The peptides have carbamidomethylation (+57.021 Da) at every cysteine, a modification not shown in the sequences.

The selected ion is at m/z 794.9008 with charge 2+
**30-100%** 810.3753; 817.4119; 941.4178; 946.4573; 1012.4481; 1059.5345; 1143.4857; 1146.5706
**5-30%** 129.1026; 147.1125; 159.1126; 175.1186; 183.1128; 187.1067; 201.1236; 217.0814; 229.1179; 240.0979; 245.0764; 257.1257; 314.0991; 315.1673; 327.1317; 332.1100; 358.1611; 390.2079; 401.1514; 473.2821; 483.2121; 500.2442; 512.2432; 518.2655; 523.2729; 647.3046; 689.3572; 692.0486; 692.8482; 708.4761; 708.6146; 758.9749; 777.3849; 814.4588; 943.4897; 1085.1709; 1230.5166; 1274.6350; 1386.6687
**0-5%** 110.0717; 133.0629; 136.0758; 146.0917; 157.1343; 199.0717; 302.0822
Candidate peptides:
1. SVQQSIEQSEANIR [firm, 99%]
Modifications: none; Molecular formula: C64H109N21O26; Calculated monoisotopic mass: 1587.7853 Da; Bond coverage: 9 of 13; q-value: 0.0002; Measured neutral mass: 1587.787 Da
Matched peaks: y1 at 175.12; y4 at 473.28; y6 at 689.36; y7 at 817.41; y8 at 946.46; y9 at 1059.53; y10 at 1146.57; y11 at 1274.64; b2 at 187.11; b3 at 315.17; y12-H2O++ at 692.85; b5-H2O at 512.24; a2 at 159.11
Probably co-isolated: LDESMAMYEQSQR (2+), giving b2 at 229.12; b3 at 358.16; y3 at 390.21; y4 at 518.27; y5 at 647.30; y6 at 810.38; y7 at 941.42; y8 at 1012.45; y9 at 1143.49; y10 at 1230.52

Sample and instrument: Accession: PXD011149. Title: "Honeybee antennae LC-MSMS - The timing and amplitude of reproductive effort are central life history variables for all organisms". The specimen is from Apis mellifera. Protein digestion was performed with trypsin. Spectra from Q Exactive.